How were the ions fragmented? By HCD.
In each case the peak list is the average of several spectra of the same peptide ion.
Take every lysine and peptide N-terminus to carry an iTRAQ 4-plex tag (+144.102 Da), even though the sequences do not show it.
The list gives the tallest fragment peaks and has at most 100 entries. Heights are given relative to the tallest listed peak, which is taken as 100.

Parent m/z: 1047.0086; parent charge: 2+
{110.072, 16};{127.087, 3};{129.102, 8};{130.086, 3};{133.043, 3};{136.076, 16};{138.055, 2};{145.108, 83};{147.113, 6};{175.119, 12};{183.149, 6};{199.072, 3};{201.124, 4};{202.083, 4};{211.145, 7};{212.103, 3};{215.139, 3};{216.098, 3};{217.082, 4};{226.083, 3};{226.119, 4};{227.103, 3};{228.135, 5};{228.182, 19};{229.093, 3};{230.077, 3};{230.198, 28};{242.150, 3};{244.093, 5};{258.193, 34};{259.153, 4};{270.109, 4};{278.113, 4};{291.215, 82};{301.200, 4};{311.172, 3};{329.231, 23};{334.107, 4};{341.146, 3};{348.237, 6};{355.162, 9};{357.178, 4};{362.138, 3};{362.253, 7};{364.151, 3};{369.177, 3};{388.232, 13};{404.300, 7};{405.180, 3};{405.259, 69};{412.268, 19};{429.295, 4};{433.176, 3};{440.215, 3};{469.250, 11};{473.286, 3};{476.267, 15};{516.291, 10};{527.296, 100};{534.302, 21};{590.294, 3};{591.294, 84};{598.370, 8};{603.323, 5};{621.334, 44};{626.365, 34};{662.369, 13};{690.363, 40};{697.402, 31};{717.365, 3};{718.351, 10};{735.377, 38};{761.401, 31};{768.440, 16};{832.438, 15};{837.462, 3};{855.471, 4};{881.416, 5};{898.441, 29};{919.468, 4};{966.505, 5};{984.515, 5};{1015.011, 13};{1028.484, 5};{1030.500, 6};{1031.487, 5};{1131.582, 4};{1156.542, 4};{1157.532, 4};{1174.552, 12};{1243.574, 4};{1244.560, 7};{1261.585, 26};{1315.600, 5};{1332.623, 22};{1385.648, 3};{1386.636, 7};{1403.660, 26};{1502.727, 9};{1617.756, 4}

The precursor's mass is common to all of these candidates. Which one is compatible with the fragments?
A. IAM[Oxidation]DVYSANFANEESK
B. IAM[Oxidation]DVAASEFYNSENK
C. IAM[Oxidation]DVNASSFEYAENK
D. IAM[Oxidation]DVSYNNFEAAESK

B. Matched b and y ion counts: 9 for A, 20 for B, 12 for C and 10 for D.

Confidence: 0.99
Ion assignments: b4-CH4SO (527.296), b4 (591.294), cleaved tag (145.108), y1 (291.215), y2 (405.259), y4 (621.334), b5 (690.363), y5 (735.377), b1 (258.193), b5-CH4SO (626.365), b6-CH4SO (697.402), b6 (761.401), y6 (898.441), a1 (230.198), y9 (1261.585), y11 (1403.660), b2 (329.231), y10 (1332.623), y3 (534.302), b3-CH4SO (412.268), Y immonium (136.076), b7-CH4SO (768.440), b3 (476.267), b7 (832.438), y2-NH3 (388.232), parent-CH4SO 2+ (1015.011), a5 (662.369), y8 (1174.552), y3-H2O (516.291), y5-NH3 (718.351), y12 (1502.727), y11-NH3 (1386.636), y9-NH3 (1244.560), b9-H2O (1030.500), y6-NH3 (881.416), b9-CH4SO (984.515), internal EN (244.093), y4-H2O (603.323), y10-NH3 (1315.600), b9-H2O isotope (1031.487), y7-NH3 (1028.484), b8-CH4SO (855.471), y8-NH3 (1157.532), y13 (1617.756), y8-H2O (1156.542), internal YN (278.113), b8 (919.468), y9-H2O (1243.574), internal DVAA (357.178), b10-CH4SO (1131.582), internal NS (202.083), internal AM[Oxidation]D (334.107), internal SE (217.082), internal SE-H2O (199.072), y5-H2O (717.365), y11-H2O (1385.648), internal EN-CO (216.098), internal SEF (364.151), internal VAA (242.150), internal AM[Oxidation]DV (433.176), internal EN-H2O (226.083), internal M[Oxidation]DV (362.138)